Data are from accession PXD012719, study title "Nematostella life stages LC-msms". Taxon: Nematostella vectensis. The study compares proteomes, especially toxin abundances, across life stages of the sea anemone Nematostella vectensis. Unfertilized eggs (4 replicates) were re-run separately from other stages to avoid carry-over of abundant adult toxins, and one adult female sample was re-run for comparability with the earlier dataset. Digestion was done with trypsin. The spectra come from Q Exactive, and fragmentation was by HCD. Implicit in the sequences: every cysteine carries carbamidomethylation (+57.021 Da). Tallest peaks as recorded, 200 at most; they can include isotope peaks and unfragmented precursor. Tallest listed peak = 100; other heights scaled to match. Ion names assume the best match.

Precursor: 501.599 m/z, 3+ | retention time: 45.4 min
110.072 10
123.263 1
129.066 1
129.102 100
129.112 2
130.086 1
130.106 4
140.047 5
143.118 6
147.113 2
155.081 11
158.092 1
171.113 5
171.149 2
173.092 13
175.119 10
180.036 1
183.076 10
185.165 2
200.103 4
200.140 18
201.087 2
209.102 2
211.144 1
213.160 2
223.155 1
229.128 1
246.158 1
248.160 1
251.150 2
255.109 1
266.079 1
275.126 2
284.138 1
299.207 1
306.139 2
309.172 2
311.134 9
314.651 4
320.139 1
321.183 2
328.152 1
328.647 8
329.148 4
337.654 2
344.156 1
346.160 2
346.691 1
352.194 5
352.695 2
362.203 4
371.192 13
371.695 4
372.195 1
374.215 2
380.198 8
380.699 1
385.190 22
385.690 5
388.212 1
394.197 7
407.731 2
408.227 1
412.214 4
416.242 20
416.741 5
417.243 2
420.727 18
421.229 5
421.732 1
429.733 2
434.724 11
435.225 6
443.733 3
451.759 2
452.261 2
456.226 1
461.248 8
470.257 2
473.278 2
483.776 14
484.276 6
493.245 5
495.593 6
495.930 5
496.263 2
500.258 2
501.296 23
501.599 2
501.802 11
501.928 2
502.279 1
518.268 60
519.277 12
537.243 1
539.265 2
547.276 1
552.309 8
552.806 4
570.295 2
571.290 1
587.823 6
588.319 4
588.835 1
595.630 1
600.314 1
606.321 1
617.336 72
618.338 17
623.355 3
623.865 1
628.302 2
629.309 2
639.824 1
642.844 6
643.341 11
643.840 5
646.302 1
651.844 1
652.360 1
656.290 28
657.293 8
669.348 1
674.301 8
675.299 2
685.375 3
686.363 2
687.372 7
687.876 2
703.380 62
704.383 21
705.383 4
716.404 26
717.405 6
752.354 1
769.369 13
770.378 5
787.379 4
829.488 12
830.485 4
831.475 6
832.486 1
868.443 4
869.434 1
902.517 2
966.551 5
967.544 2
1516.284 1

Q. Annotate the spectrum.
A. 175.119 y1; 246.158 y2; 374.215 y3; 461.248 y4; 518.268 y5; 617.336 y6; 309.172 y6^2; 716.404 y7; 829.488 y8; 966.551 y9; 483.776 y9^2; 552.309 y10^2; 587.823 y11^2; 687.372 y13^2; 201.087 b2; 537.243 b5; 674.301 b6; 337.654 b6^2; 787.379 b7; 394.197 b7^2; 443.733 b8^2; 158.092 y1-NH3; 229.128 y2-NH3; 600.314 y6-NH3; 642.844 y12-H2O^2; 643.341 y12-NH3^2; 183.076 b2-H2O; 311.134 b3-H2O; 656.290 b6-H2O; 328.647 b6-H2O^2; 769.369 b7-H2O; 385.190 b7-H2O^2; 868.443 b8-H2O; 869.434 b8-NH3; 434.724 b8-H2O^2; 173.092 a2; 646.302 a6; 495.593 p-H2O^3; 501.599 p^3; 185.165 int(LV-CO); 200.103 int(AQ); 209.102 int(AH); 213.160 int(LV); 223.155 int(HL-CO); 251.150 int(HL); 275.126 int(HH); 344.156 int(GSQA); 346.160 int(AHH); 388.212 int(HHL); 110.072 immonium H; 129.112 immonium R; 329.148 b6-H2O^2+i; 385.690 b7-H2O^2+i; 435.225 b8-H2O^2+i; 484.276 y9^2+i; 495.930 p-H2O^3+i; 496.263 p-H2O^3+2i; 501.928 p^3+i; 519.277 y5+i; 552.806 y10^2+i; 618.338 y6+i; 643.840 y12-NH3^2+i; 657.293 b6-H2O+i; 675.299 b6+i; 687.876 y13^2+i; 717.405 y7+i; 770.378 b7-H2O+i; 830.485 y8+i

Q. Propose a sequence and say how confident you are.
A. EAQAHHLVVGSQAR
Estimated confidence: 99%

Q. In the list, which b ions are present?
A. b2, b5, b6, b7 and b8.

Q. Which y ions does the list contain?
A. y1, y2, y3, y4, y5, y6, y7, y8, y9, y10, y11 and y13.